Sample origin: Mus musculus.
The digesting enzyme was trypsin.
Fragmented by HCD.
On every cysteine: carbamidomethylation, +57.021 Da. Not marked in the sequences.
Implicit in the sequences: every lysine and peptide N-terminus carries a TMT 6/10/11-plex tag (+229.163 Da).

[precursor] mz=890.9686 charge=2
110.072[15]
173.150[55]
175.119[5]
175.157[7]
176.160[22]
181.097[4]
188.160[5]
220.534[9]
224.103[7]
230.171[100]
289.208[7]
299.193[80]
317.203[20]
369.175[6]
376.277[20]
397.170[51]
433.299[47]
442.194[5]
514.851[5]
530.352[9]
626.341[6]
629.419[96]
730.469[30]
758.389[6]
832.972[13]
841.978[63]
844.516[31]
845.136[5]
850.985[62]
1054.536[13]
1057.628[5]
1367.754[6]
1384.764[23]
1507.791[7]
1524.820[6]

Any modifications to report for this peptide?
Yes, this peptide carries phosphorylation on S1.

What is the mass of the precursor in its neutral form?
1779.923 Da, from (m/z − 1.00728) × 2.

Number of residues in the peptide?
Residues: 12.

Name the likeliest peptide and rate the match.
S[+79.9663]PTENVNTPVGK (99%)

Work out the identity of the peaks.
cleaved tag	230.171
a1	369.175
y1	376.277
b1	397.170
y2	433.299
internal-PTEN	442.194
b4-H3PO4	626.341
y4	629.419
y5	730.469
parent-H3PO4++	841.978
y6	844.516
b8-H3PO4	1054.536
y8	1057.628
y11-NH3	1367.754
y11	1384.764